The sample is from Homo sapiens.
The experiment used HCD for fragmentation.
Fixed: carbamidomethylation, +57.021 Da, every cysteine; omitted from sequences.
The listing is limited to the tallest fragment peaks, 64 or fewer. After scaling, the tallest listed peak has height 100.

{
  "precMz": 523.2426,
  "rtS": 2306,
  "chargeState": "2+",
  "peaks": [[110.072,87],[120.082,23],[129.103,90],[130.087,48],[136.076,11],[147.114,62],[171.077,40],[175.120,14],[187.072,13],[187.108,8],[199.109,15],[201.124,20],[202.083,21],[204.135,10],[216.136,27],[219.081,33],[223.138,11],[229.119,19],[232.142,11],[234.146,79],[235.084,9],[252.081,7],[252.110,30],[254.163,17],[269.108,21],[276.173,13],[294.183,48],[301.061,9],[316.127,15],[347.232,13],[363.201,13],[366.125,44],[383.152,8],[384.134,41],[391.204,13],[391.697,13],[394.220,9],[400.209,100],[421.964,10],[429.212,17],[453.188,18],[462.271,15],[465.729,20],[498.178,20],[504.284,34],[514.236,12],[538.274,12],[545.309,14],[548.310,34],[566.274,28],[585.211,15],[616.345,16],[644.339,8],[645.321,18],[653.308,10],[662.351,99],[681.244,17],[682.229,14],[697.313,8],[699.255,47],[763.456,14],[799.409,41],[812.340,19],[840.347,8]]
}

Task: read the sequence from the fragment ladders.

Charge 2+ and m/z 523.2426 put the neutral mass of the precursor at 1044.471 Da.

The y ions, taken from the C-terminus, build up from water plus a proton (19.018):
y1 147.114: +128.096 = K
y2 234.146: +87.032 = S
y3 347.232: +113.086 = L/I
y5 548.310: +201.078 = a gap that fits N + S (order open)
y6 662.351: +114.041 = N
y7 799.409: +137.058 = H
MH+ minus the last y ion: 246.07 = a gap that fits D + M (order open)

b ions, from the N-terminus, starting at a proton (1.007):
b(n) 384.134: +383.127 = an open gap
b(n) 498.178: +114.044 = N
b(n) 585.211: +87.033 = S
b(n) 699.255: +114.044 = N
b(n) 812.340: +113.085 = L/I
(MH+ - H2O) less the final b ion: 215.13 = a gap that fits K + S (order open)

Result: [246.07 Da]HNSNLSK, incomplete where a mass is shown. Any L could be I.

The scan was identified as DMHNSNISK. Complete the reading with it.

246.07 Da is DM, whose residues add up to 246.067.
Whole peptide: calculated 1044.466 Da, measured 1044.471.

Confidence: 0.99
Annotated peaks: 400.209 [y7++], 662.351 [y6+], 129.103 [y1-H2O+], 110.072 [imm H], 234.146 [y2+], 147.114 [y1+], 130.087 [y1-NH3+], 699.255 [b6+], 366.125 [b3-H2O+], 384.134 [b3+], 799.409 [y7+], 548.310 [y5+], 219.081 [a2+], 252.110 [internal-HN], 216.136 [y2-H2O+], 269.108 [internal-MH], 202.083 [internal-NS], 465.729 [y8++], 498.178 [b4+], 201.124 [internal-IS], 812.340 [b7+], 645.321 [y6-NH3+], 453.188 [internal-HNSN], 429.212 [internal-NSNI], 681.244 [b6-H2O+], 316.127 [internal-NSN], 585.211 [b5+], 682.229 [b6-NH3+], 391.204 [y7-H2O++], 347.232 [y3+], 391.697 [y7-NH3++], 514.236 [p-H2O++], 644.339 [y6-H2O+], 383.152 [internal-MHN]